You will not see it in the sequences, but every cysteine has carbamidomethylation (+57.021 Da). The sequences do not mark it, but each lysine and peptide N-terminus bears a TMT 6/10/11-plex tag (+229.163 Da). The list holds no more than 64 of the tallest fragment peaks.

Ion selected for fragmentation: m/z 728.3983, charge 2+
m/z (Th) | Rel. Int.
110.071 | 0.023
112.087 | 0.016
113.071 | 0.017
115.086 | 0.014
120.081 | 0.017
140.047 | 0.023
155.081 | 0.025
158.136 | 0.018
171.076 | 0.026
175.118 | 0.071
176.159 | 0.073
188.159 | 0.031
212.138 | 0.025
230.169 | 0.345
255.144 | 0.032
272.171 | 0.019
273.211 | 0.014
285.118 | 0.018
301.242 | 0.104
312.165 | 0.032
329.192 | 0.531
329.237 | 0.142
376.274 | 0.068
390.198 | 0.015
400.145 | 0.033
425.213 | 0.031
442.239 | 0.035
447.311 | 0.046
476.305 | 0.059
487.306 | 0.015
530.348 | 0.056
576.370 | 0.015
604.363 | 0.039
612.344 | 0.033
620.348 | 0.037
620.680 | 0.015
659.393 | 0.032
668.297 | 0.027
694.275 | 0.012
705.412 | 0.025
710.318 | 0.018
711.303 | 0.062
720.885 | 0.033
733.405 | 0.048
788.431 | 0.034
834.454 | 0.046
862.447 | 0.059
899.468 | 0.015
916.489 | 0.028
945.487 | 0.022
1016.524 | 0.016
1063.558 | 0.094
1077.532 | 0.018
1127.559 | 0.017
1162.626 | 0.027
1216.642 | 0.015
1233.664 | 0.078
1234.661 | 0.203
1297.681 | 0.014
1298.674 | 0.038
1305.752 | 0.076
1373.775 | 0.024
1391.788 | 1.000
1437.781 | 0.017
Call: VFQEEM[Oxidation]AK
Match probability: 90%
Chemical formula: C59[13C]8H108N12[15N]2O19S
Mass error: -1.7 ppm
Backbone bonds with an ion: 7 of 7
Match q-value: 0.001
From protein: Microtubule-actin cross-linking factor 1 (NEMVEDRAFT_v1g189121, A7SF35)
Residues: 1092-1099
Species: Nematostella vectensis
Measured neutral mass: 1454.782 Da
Order not fixed by the main ion series: none
Explained peaks: 230.17 = tag ion; 329.24 = b1+; 301.24 = a1+; 1063.56 = y7-CH4SO+; 376.27 = y1+; 476.31 = b2+; 862.45 = b5+; 530.35 = y3-CH4SO+; 733.41 = b4+; 447.31 = y2+; 834.45 = a5+; 604.36 = b3+; 788.43 = y5-CH4SO+; 659.39 = y4-CH4SO+; 916.49 = y6-CH4SO+; 705.41 = a4+; 945.49 = b6-CH4SO+; 120.08 = imm. F; 1127.56 = y7+; 1016.52 = b7-CH4SO+; 576.37 = a3+

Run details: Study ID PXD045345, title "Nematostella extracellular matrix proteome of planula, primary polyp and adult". The sample was prepared from Nematostella vectensis. Conditions of this sample: material: decellularized mesoglea (extracellular matrix). The protease used was trypsin. Source instrument: Q Exactive.